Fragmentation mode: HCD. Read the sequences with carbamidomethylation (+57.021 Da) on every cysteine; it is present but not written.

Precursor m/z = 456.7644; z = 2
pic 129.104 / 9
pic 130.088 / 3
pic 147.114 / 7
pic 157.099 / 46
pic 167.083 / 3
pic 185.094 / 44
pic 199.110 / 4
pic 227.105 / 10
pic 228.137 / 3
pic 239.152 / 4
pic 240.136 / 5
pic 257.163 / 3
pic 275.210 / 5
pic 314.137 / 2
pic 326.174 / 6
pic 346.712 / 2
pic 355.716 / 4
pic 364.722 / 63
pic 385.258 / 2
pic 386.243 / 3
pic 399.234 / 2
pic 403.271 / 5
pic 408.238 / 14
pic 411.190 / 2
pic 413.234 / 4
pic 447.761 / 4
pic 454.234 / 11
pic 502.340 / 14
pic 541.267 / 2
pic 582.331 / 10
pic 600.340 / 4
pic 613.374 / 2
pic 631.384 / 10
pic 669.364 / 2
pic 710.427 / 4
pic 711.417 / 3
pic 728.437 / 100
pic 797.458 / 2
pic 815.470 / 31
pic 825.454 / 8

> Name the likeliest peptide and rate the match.
PSPEVQKK (99%)

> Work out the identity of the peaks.
147.114 y1 | 275.210 y2 | 403.271 y3 | 502.340 y4 | 631.384 y5 | 728.437 y6 | 364.722 y6(2+) | 815.470 y7 | 408.238 y7(2+) | 185.094 b2 | 411.190 b4 | 129.104 y1-H2O | 130.088 y1-NH3 | 385.258 y3-H2O | 386.243 y3-NH3 | 613.374 y5-H2O | 710.427 y6-H2O | 711.417 y6-NH3 | 355.716 y6-H2O(2+) | 797.458 y7-H2O | 399.234 y7-H2O(2+) | 167.083 b2-H2O | 157.099 a2 | 447.761 prec-H2O(2+) | 199.110 int(PE-CO) | 227.105 int(PE) | 228.137 int(VQ) | 257.163 int(QK) | 314.137 int(SPE) | 326.174 int(PEV) | 454.234 int(PEVQ) | 582.331 int(PEVQK)